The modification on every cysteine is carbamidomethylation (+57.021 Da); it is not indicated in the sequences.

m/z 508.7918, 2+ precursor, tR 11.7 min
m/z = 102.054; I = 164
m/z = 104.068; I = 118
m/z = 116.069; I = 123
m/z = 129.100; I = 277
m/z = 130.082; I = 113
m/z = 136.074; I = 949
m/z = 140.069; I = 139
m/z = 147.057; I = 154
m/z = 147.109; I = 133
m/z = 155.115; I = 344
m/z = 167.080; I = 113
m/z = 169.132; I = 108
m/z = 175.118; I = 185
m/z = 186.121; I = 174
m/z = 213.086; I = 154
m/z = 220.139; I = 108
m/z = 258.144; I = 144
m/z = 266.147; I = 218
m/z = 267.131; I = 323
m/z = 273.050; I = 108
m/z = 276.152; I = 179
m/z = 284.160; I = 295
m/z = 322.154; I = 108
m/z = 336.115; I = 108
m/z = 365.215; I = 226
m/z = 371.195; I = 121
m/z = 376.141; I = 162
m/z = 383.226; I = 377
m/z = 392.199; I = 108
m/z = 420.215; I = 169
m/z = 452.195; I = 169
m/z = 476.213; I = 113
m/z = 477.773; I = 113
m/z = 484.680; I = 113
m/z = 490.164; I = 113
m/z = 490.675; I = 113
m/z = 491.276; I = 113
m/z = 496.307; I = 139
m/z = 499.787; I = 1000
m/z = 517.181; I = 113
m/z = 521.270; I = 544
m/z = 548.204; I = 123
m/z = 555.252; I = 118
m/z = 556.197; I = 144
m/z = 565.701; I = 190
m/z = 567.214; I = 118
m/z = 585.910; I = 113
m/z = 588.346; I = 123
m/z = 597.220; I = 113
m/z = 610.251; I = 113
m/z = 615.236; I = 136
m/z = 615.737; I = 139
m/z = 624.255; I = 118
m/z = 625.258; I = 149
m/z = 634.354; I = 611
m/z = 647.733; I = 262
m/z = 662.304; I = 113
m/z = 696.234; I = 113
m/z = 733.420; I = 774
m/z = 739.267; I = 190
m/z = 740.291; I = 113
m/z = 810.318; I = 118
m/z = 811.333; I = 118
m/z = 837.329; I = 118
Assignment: [Delta:H(2)C(2)]-EKVLTSSAR - 0.85
Modified residues: an acetaldehyde adduct on the N-terminus; Theoretical neutral mass: 1015.5662 Da; Share of listed intensity explained: 39%; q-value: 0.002; Precursor neutral mass: 1015.569 Da; Residues whose order the peaks leave open: E1-K2, S6-A8
Peak annotations:
m/z = 102.054; I = 164; ion = Imm-E
m/z = 104.068; I = 118; ion = unknown
m/z = 116.069; I = 123; ion = unknown
m/z = 129.100; I = 277; ion = unknown
m/z = 130.082; I = 113; ion = unknown
m/z = 136.074; I = 949; ion = unknown
m/z = 140.069; I = 139; ion = unknown
m/z = 147.057; I = 154; ion = unknown
m/z = 147.109; I = 133; ion = unknown
m/z = 155.115; I = 344; ion = unknown
m/z = 167.080; I = 113; ion = unknown
m/z = 169.132; I = 108; ion = unknown
m/z = 175.118; I = 185; ion = y1
m/z = 186.121; I = 174; ion = unknown
m/z = 213.086; I = 154; ion = unknown
m/z = 220.139; I = 108; ion = unknown
m/z = 258.144; I = 144; ion = unknown
m/z = 266.147; I = 218; ion = b2-H2O
m/z = 267.131; I = 323; ion = b2-NH3
m/z = 273.050; I = 108; ion = unknown
m/z = 276.152; I = 179; ion = unknown
m/z = 284.160; I = 295; ion = b2
m/z = 322.154; I = 108; ion = unknown
m/z = 336.115; I = 108; ion = unknown
m/z = 365.215; I = 226; ion = b3-H2O
m/z = 371.195; I = 121; ion = unknown
m/z = 376.141; I = 162; ion = unknown
m/z = 383.226; I = 377; ion = b3
m/z = 392.199; I = 108; ion = unknown
m/z = 420.215; I = 169; ion = y4
m/z = 452.195; I = 169; ion = unknown
m/z = 476.213; I = 113; ion = unknown
m/z = 477.773; I = 113; ion = unknown
m/z = 484.680; I = 113; ion = unknown
m/z = 490.164; I = 113; ion = unknown
m/z = 490.675; I = 113; ion = unknown
m/z = 491.276; I = 113; ion = unknown
m/z = 496.307; I = 139; ion = b4
m/z = 499.787; I = 1000; ion = p-H2O++
m/z = 517.181; I = 113; ion = unknown
m/z = 521.270; I = 544; ion = y5
m/z = 548.204; I = 123; ion = unknown
m/z = 555.252; I = 118; ion = unknown
m/z = 556.197; I = 144; ion = unknown
m/z = 565.701; I = 190; ion = unknown
m/z = 567.214; I = 118; ion = unknown
m/z = 585.910; I = 113; ion = unknown
m/z = 588.346; I = 123; ion = unknown
m/z = 597.220; I = 113; ion = unknown
m/z = 610.251; I = 113; ion = unknown
m/z = 615.236; I = 136; ion = unknown
m/z = 615.737; I = 139; ion = unknown
m/z = 624.255; I = 118; ion = unknown
m/z = 625.258; I = 149; ion = unknown
m/z = 634.354; I = 611; ion = y6
m/z = 647.733; I = 262; ion = unknown
m/z = 662.304; I = 113; ion = unknown
m/z = 696.234; I = 113; ion = unknown
m/z = 733.420; I = 774; ion = y7
m/z = 739.267; I = 190; ion = unknown
m/z = 740.291; I = 113; ion = unknown
m/z = 810.318; I = 118; ion = unknown
m/z = 811.333; I = 118; ion = unknown
m/z = 837.329; I = 118; ion = unknown

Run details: Protease used: trypsin. The data were collected using HCD fragmentation.